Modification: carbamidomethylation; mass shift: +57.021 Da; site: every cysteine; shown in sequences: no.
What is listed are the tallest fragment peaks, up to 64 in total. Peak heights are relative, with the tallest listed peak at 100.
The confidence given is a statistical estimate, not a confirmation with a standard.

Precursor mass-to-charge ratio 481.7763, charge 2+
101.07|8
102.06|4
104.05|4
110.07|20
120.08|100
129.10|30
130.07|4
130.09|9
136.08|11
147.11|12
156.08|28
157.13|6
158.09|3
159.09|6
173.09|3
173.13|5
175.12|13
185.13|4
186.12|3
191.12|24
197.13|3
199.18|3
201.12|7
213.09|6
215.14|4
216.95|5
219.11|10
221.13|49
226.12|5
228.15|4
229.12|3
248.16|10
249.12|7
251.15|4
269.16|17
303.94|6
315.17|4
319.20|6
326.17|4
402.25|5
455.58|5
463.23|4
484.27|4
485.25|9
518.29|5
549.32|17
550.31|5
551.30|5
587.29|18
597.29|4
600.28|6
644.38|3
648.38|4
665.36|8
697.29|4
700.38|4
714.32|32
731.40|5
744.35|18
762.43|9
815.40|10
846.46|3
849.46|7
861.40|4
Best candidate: LSNVFAGVR
Confidence: near certain, 99%
Elemental formula: C43H71N13O12
Monoisotopic mass: 961.5345 Da
Error: +3.7 ppm
Matched intensity: 26%
Bonds covered: 6 of 8
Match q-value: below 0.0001
From protein: Hormone-sensitive lipase (Lipe, P54310)
Species: Mus musculus
Ion assignments:
  120.08 immonium F
  549.32 y(5)
  175.12 y(1)
  762.43 y(7)
  849.46 y(8)
  201.12 b(2)
  173.13 a(2)
  402.25 y(4)
  648.38 y(6)
  315.17 b(3)
  158.09 y(1)-NH3
Probable second peptide in the scan: FAFDYATK (2+, m/z 481.74): y(1) 147.11, b(2) 219.11, y(2) 248.16, y(3) 319.20, y(5) 597.29, y(6) 744.35, y(7) 815.40

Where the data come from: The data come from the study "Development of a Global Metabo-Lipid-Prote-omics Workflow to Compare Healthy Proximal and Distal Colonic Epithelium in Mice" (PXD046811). The sample originates from Mus musculus. Sample conditions: genotype: wild type; health: healthy. The digestion used trypsin. The instrument was Q Exactive HF-X, and the fragmentation method was HCD.